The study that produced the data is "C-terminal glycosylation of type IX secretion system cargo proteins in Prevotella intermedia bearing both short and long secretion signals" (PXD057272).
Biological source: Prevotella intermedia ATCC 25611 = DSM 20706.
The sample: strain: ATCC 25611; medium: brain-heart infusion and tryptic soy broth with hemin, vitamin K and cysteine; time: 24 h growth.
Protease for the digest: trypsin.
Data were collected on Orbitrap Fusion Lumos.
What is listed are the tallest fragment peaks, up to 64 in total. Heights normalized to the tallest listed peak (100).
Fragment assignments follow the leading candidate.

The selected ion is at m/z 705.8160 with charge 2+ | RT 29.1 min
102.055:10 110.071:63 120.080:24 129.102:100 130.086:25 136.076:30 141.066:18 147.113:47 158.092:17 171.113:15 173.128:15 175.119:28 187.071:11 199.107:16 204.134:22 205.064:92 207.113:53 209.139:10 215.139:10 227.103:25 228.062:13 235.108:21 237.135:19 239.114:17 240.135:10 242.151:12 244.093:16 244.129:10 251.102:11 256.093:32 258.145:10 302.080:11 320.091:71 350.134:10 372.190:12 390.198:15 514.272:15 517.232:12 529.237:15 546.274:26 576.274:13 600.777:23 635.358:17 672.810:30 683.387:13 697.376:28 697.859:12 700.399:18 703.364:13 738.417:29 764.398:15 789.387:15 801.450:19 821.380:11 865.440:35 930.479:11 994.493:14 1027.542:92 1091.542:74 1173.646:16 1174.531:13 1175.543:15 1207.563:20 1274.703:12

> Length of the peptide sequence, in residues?
Peptide length = 12 residues.

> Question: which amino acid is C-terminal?
That is arginine (R).

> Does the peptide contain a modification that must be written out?
Yes; oxidation on M1 and oxidation on M10.

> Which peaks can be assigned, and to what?
m/z 102.06: imm E
m/z 141.07: b_2-CH4SO+
m/z 158.09: y_1-NH3+
m/z 175.12: y_1+
m/z 205.06: b_2+
m/z 256.09: b_3-CH4SO+
m/z 302.08: b_3-H2O+
m/z 320.09: b_3+
m/z 514.27: y_9-CH4SO++
m/z 546.27: y_9++
m/z 635.36: y_5+
m/z 700.40: y_6-CH4SO+
m/z 764.40: y_6+
m/z 801.45: y_7-CH4SO+
m/z 865.44: y_7+
m/z 994.49: y_8+
m/z 1027.54: y_9-CH4SO+
m/z 1091.54: y_9+

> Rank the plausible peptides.
M(ox)GDPETETVM(ox)LR [0.99]

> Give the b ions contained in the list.
b2 and b3.

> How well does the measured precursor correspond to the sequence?
The deviation from the calculated m/z of 705.8156 is +0.6 ppm.

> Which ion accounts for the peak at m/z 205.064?
The ion b_2+ gives the peak at m/z 205.064; it corresponds to the first 2 residues (MG), charge 1+.

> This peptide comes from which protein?
Phosphoribosylamine--glycine ligase (purD, A0A2M8M3E1), residues 293 to 304.